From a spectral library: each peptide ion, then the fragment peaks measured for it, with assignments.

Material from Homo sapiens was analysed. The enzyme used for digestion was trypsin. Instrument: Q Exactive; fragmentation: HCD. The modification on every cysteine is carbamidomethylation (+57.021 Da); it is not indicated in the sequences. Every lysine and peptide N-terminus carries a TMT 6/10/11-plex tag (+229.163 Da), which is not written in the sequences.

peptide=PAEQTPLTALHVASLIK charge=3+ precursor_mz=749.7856
159.092 70
209.140 18
230.170 72 tag ion
248.181 19
294.181 35
298.119 13
376.276 100 y1
394.729 14
418.229 11
489.361 36 y2
499.272 44
505.319 41
516.289 11
525.295 15
527.303 18 b3
560.814 15
600.320 51
602.444 14 y3
655.362 33 b4
685.409 29
689.477 33 y4
691.399 25
695.394 13
713.404 90
738.399 16 b5-H2O
756.410 79 b5
760.514 81 y5
788.452 63
859.582 35 y6
871.488 15 b15-NH3++
875.484 12
899.483 29
966.545 14 b7
996.641 12 y7
1027.542 22
1059.569 32
1067.596 14 b8
1120.621 11 b9-H2O
1138.633 31 b9
1251.716 45 b10
Confidence in the match: confident, 99%

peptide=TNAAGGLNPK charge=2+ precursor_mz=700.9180
173.149 4
175.119 4
176.159 4
186.153 2
188.160 5
230.170 83 tag ion
248.181 12
287.191 4
303.223 9 a1
315.202 5
331.218 17 b1
376.275 20 y1
445.260 23 b2
473.328 100 y2
488.303 13 a3
504.719 2
516.298 22 b3
522.221 2
559.340 3 a4
570.344 3 y3-NH3
580.839 3
587.330 16 b4
587.373 11 y3
628.180 3
639.099 3
644.354 11 b5
692.405 15 precursor-NH3++
786.465 8 a7
814.462 14 b7
885.533 10 y7
900.510 4 a8
911.482 4 b8-NH3
928.504 41 b8
956.571 4 y8
1171.660 3
1225.685 5
1242.703 17
1243.705 21
1246.710 16
1412.877 3
Confidence in the match: confident, 99%

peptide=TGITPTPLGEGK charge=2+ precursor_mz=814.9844
167.055 4
173.150 12
176.160 9
230.170 100 tag ion
248.180 9
285.010 9
287.192 5
299.061 9
303.223 11 a1
331.218 26 b1
355.070 4
369.213 7 internal-GITP
376.276 21 y1
388.240 46 b2
390.200 10
433.297 55 y2
473.328 43 a3
501.324 70 b3
558.345 16
558.383 7
562.339 10 y3
574.376 21 a4
602.371 67 b4
619.362 39 y4
772.479 10 a6
792.972 17
800.469 17 b6
805.977 20 precursor-H2O++
829.499 95 y6
1027.600 66 y8
1067.626 4 b9
1084.628 9
1128.647 18 y9
1196.666 10 b10
1298.754 10 y11
1399.803 5
1456.832 5
1470.835 21
1471.846 23
1474.849 29
Confidence in the match: confident, 99%

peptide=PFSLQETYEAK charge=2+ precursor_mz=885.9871
138.055 9
173.149 5
176.160 5
186.153 8
188.159 6
230.170 100 tag ion
248.181 31
367.229 12
376.194 8
376.275 29 y1
446.294 14 a2
447.313 30 y2
452.741 9
474.291 18 b2
533.327 5 a3
543.312 5 b3-H2O
561.323 27 b3
576.355 10 y3
646.412 6 a4
674.408 14 b4
691.434 6
722.368 5
739.415 10 y4
802.465 18 b5
840.464 16 y5
903.512 6 a6
931.507 16 b6
969.510 12 y6
1032.556 10 b7
1080.545 7 y7-NH3
1097.566 9 y7
1160.587 5
1195.618 7 b8
1297.684 7 y9
1324.665 11 b9
1395.703 7 b10
1541.806 9
1612.841 8
1613.844 16
1616.848 17
Confidence in the match: confident, 99%